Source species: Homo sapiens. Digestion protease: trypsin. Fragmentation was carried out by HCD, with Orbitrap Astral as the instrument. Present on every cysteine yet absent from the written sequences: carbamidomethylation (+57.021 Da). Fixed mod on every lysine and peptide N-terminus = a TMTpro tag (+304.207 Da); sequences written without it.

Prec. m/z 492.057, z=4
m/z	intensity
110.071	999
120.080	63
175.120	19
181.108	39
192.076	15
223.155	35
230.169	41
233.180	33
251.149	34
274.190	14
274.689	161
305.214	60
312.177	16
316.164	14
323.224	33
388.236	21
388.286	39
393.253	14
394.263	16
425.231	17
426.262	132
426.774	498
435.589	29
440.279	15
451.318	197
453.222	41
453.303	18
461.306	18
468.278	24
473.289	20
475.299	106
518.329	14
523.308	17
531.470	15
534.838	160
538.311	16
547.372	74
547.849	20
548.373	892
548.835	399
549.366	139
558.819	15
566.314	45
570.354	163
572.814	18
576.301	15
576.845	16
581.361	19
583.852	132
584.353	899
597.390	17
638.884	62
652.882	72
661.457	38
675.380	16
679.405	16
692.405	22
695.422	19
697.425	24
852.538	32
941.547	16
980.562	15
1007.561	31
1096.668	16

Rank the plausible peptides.
KDPFAHLPK - secure, 99%

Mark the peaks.
- 110.071: imm. H
- 584.353: b5^2
- 548.373: y2
- 426.774: b2^2
- 548.835: b4^2
- 451.318: y1
- 274.689: y2^2
- 475.299: b3^2
- 652.882: b6^2
- 120.080: imm. F
- 305.214: tag ion
- 453.222: int(PFAH)
- 661.457: y3
- 223.155: int(HL-CO)
- 251.149: int(HL)
- 852.538: b2
- 435.589: b6^3
- 473.289: b7^3
- 1096.668: b4
- 316.164: int(PFA)

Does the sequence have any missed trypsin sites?
missed=1; after K1.

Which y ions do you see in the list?
y1, y2 and y3.

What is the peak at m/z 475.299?
At m/z 475.299: b3^2, corresponding to the first 3 residues (KDP), charge 2+.

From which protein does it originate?
Elongation factor 1-gamma (EEF1G, P26641), residues 277 to 285.